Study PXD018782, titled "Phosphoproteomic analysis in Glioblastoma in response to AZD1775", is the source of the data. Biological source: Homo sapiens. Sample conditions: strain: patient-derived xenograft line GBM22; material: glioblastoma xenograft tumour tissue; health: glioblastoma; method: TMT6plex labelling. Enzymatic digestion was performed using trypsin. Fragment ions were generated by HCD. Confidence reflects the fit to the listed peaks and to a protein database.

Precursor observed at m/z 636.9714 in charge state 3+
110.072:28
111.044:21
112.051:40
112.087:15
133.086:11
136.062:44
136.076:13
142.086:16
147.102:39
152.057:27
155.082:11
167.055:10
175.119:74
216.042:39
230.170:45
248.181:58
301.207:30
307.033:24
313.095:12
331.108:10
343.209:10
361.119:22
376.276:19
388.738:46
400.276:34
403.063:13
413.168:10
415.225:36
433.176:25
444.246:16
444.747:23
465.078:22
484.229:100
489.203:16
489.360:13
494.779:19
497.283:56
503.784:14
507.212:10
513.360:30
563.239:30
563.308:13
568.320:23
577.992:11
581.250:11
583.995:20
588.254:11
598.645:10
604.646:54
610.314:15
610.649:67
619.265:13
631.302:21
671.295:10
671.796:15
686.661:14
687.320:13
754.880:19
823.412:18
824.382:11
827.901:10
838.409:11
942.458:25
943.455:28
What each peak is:
175.119 y1 +R
343.209 y3 +PA
497.283 y5 +PG
568.320 y6 +A
484.229 y8 2+ +Y[Phospho]R
301.207 b1 +[TMT6plex]-A
400.276 b2 +V
513.360 b3 +L
942.458 b6 +Y[Phospho]AD
671.295 b8 2+ +Y[Phospho]R
631.302 precursor-NH3 3+
112.087 Imm-R-NH3
136.076 Imm-Y
216.042 Imm-Y(ph)
230.170 whole tag
671.796 b8 2+ isotope
943.455 b6 isotope
Assignment: [TMT6plex]-AVLY[Phospho]ADY[Phospho]RAPGPAR - 99%
Modified residues: a TMT 6/10/11-plex tag on the N-terminus, phosphorylation on Y4 and phosphorylation on Y7
Elemental formula: C77[13C]4H128N21[15N]O27P2
Precursor mass error: +1.3 ppm
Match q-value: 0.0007
Source protein: Kin of IRRE-like protein 1 (KIRREL1, Q96J84)
Organism: Homo sapiens
Precursor neutral mass: 1907.892 Da
Order taken from the database: Y4-D6, Y7-R8, P10-G11, P12-A13